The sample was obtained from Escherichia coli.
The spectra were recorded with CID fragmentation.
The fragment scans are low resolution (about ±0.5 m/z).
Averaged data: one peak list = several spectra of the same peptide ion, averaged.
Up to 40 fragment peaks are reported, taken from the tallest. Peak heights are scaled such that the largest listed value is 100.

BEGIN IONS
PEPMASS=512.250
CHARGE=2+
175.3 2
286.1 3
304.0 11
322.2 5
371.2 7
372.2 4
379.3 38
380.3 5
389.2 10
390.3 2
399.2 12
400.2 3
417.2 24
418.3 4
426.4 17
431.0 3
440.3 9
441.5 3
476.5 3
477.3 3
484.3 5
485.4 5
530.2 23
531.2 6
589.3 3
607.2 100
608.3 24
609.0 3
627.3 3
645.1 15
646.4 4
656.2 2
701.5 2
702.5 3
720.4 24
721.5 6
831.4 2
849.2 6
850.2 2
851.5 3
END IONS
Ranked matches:
#1 GDMLLDGFR (99%)
Calculated monoisotopic mass: 1022.4855 Da
Intensity explained: 85%
Cleavages seen: 7 of 8
Protein match: Putrescine aminotransferase (patA, P42588)
Residues: 363-371
Peak assignments: 286.1 -> b3-18; 304.0 -> b3; 322.2 -> y2; 379.3 -> y3; 380.3 -> y3 iso1; 389.2 -> a4; 399.2 -> b4-18; 400.2 -> b4-18 iso1; 417.2 -> b4; 418.3 -> b4 iso1; 426.4 -> y7(2+); 530.2 -> b5; 531.2 -> b5 iso1; 589.3 -> y5-18; 607.2 -> y5; 608.3 -> y5 iso1; 627.3 -> b6-18; 645.1 -> b6; 720.4 -> y6; 721.5 -> y6 iso1; 831.4 -> b8-18; 849.2 -> b8; 850.2 -> b8 iso1; 851.5 -> y7